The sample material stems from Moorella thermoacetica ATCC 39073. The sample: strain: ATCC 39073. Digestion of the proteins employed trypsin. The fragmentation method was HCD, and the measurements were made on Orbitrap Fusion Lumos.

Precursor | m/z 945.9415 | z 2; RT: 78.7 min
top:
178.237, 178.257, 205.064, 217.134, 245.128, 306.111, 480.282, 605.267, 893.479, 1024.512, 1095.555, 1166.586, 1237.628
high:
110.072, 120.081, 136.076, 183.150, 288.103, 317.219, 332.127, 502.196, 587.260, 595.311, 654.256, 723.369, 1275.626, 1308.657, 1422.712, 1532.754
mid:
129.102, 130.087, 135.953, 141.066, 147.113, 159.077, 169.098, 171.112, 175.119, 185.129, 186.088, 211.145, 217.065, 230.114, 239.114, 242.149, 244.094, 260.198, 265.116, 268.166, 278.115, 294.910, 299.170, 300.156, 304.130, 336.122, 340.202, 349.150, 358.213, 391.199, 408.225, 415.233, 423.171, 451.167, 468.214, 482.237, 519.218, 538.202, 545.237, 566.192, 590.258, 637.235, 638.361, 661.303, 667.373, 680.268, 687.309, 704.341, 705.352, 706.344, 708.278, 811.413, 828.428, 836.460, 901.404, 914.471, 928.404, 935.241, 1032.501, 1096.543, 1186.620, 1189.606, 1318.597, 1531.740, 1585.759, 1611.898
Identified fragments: y1 = 147.113, y2 = 260.198, y3 = 317.219, y4 = 480.282, y5 = 595.311, y6 = 723.369, y7 = 836.460, y8 = 893.479, y9 = 1024.512, y10 = 1095.555, y11 = 1166.586, y12 = 1237.628, y13 = 1308.657, y14 = 1422.712, y15 = 1585.759, b2 = 205.064, b3 = 306.111, b6 = 654.256, y1-H2O = 129.102, y1-NH3 = 130.087, y6-H2O = 705.352, y6-NH3 = 706.344, b2-CH4SO = 141.066, b3-H2O = 288.103, b4-H2O = 451.167, b5-CH4SO = 519.218, b5-NH3 = 566.192, b6-CH4SO = 590.258, b6-NH3 = 637.235, b7-NH3 = 708.278, a3 = 278.115, internal GT = 159.077, internal GL = 171.112, internal NA = 186.088, internal LQ = 242.149, internal QD = 244.094, internal TY = 265.116, internal GLQ = 299.170, internal DYG = 336.122, internal YNA = 349.150, immonium Y = 136.076
Candidate peptides: {"M(ox)GTYNAAAAMGLQDYGIK": "99%"}
Modifications: oxidation on M1; Molecular formula: C81H127N21O27S2; Monoisotopic mass: 1889.8652 Da; Bond coverage: 16 of 17; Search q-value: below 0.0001; Residues the ladder does not order: M1-G2